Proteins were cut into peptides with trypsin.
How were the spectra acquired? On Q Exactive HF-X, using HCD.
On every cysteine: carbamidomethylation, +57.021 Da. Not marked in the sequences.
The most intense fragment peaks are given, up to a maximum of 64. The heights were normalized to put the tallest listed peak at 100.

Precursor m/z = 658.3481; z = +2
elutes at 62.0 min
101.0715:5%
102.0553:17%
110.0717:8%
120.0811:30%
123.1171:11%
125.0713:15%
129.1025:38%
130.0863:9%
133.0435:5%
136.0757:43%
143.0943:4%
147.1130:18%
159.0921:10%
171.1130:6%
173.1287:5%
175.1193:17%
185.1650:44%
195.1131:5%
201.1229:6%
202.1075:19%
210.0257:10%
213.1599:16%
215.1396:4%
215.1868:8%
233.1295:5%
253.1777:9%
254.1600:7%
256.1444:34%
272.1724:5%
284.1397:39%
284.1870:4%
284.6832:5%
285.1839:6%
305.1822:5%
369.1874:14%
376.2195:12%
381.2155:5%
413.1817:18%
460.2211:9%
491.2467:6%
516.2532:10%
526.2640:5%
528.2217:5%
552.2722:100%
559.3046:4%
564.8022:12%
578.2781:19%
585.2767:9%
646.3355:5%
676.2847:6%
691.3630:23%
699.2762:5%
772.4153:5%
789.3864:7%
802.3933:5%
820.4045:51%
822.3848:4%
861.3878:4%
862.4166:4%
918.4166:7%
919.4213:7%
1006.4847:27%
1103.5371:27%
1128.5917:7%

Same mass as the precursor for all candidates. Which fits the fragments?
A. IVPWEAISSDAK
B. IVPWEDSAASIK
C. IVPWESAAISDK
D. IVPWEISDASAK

Answer: D
Count of matched b and y ions: 7 for A, 7 for B, 7 for C and 11 for D.

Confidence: 0.99
Peak assignments:
| m/z | ion |
|---|---|
| 102.0553 | imm E |
| 129.1025 | y1-H2O |
| 130.0863 | y1-NH3 |
| 147.1130 | y1 |
| 159.0921 | imm W |
| 185.1650 | a2 |
| 201.1229 | y2-NH3 |
| 213.1599 | b2 |
| 256.1444 | int PW-CO |
| 284.1397 | int PW |
| 305.1822 | y3 |
| 376.2195 | y4 |
| 413.1817 | int PWE |
| 491.2467 | y5 |
| 526.2640 | int PWEI |
| 552.2722 | y10^2 |
| 578.2781 | y6 |
| 691.3630 | y7 |
| 802.3933 | y8-H2O |
| 820.4045 | y8 |
| 1006.4847 | y9 |
| 1103.5371 | y10 |